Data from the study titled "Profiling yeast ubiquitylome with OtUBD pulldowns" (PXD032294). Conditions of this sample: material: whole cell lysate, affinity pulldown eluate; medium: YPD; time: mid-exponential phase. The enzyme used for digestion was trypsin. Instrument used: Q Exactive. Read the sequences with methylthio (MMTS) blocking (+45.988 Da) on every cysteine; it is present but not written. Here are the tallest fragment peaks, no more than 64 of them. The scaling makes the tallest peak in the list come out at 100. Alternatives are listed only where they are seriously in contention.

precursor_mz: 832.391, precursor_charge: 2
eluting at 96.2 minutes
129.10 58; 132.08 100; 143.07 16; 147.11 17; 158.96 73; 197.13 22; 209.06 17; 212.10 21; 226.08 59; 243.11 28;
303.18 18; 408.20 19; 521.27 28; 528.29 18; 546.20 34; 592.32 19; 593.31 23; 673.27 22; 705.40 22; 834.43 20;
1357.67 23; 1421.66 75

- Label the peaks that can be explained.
  1421.66 is y12, 226.08 is b2-17, 129.10 is y1-18, 521.27 is y4, 243.11 is b2, 1357.67 is y12-64, 705.40 is y6, 834.43 is y7, 592.32 is y5, 408.20 is y3, 147.11 is y1

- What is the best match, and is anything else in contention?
  NQPNNDFELALM(ox)NK
Conf.: 99%